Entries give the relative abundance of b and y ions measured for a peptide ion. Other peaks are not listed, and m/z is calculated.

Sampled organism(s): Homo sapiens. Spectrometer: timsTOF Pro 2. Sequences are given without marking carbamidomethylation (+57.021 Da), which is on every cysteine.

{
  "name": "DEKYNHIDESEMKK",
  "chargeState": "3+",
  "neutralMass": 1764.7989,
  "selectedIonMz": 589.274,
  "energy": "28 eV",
  "peakList": [[508.228,59,"b8++"],[622.323,46,"y5+"],[697.324,100,"y11++"],[751.365,47,"y6+"],[761.372,87,"y12++"],[787.337,46,"b6+"],[810.354,60,"b13++"],[866.392,47,"y7+"],[979.477,20,"y8+"],[1231.523,30,"b10+"]]
}

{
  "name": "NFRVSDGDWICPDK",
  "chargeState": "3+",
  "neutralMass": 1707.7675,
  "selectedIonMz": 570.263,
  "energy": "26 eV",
  "peakList": [[262.119,26,"b2+"],[262.140,32,"y2+"],[316.657,8,"y5++"],[359.193,100,"y3+"],[409.697,39,"y6++"],[418.220,6,"b3+"],[446.201,46,"b8++"],[467.210,6,"y7++"],[517.288,28,"b4+"],[519.223,32,"y4+"],[539.241,22,"b9++"],[595.783,35,"b10++"],[604.320,31,"b5+"],[632.307,78,"y5+"],[719.347,28,"b6+"],[724.325,29,"b12++"],[724.335,31,"y12++"],[776.369,28,"b7+"],[818.387,36,"y6+"],[891.396,40,"b8+"],[933.413,29,"y7+"],[990.435,9,"y8+"],[1077.475,21,"b9+"],[1105.462,24,"y9+"],[1190.559,18,"b10+"]]
}

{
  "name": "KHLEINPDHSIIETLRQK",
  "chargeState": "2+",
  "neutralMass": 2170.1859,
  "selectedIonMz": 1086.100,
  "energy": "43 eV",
  "peakList": [[508.288,100,"b4+"],[735.415,62,"b6+"],[947.495,29,"b8+"],[1084.553,66,"b9+"],[1087.647,67,"y9+"],[1171.585,46,"b10+"],[1224.706,62,"y10+"]]
}

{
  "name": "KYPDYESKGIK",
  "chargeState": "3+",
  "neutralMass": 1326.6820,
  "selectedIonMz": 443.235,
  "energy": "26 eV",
  "peakList": [[292.166,20,"b2+"],[317.218,41,"y3+"],[412.729,31,"y7++"],[445.313,12,"y4+"],[470.243,32,"y8++"],[504.245,23,"b4+"],[518.769,100,"y9++"],[532.345,40,"y5+"],[534.753,28,"b9++"],[600.301,48,"y10++"],[661.388,28,"y6+"],[667.309,28,"b5+"],[824.451,31,"y7+"],[939.478,25,"y8+"],[1036.531,21,"y9+"]]
}

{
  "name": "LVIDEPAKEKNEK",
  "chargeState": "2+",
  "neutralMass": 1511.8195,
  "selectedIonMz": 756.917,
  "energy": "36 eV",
  "peakList": [[326.244,78,"b3+"],[570.313,57,"b5+"],[647.336,96,"y5+"],[775.431,100,"y6+"],[943.521,56,"y8+"],[1072.563,51,"y9+"],[1187.590,22,"y10+"],[1300.674,50,"y11+"]]
}